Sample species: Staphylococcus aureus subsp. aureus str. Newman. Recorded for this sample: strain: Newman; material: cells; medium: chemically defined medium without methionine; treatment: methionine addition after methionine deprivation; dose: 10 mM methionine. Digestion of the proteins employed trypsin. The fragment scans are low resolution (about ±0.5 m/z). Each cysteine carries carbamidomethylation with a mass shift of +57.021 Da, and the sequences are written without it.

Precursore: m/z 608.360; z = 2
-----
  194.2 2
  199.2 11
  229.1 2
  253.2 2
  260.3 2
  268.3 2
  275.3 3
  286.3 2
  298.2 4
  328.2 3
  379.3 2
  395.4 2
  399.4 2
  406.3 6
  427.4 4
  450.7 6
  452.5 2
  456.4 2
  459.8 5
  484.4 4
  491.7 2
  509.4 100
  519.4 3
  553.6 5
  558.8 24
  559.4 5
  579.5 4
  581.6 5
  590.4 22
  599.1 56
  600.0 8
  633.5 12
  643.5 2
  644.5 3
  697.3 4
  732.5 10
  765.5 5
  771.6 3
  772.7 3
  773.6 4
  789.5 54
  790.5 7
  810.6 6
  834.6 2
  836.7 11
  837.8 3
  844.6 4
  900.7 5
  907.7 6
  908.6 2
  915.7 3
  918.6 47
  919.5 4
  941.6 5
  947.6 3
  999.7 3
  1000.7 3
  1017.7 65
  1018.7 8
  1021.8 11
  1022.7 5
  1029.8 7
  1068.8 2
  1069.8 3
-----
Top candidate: VVVEGVNIMKK
Estimated confidence: 0.99
Could also be: nothing close
PTMs: none
Elemental formula: C54H98N14O15S
Calculated monoisotopic mass: 1214.7057 Da
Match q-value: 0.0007
Species: Staphylococcus aureus
Observed mass: 1214.705 Da
Order not shown by the fragments: none
Explained peaks: 275.3 -> y2 | 406.3 -> y3 | 519.4 -> y4 | 633.5 -> y5 | 732.5 -> y6 | 789.5 -> y7 | 395.4 -> y7²⁺ | 918.6 -> y8 | 1017.7 -> y9 | 509.4 -> y9²⁺ | 558.8 -> y10²⁺ | 199.2 -> b2 | 298.2 -> b3 | 427.4 -> b4 | 484.4 -> b5 | 810.6 -> b8 | 941.6 -> b9 | 1069.8 -> b10 | 771.6 -> y7-H2O | 999.7 -> y9-H2O | 399.4 -> a4 | 599.1 -> precursor-H2O²⁺ | 790.5 -> y7 13C | 919.5 -> y8 13C | 1018.7 -> y9 13C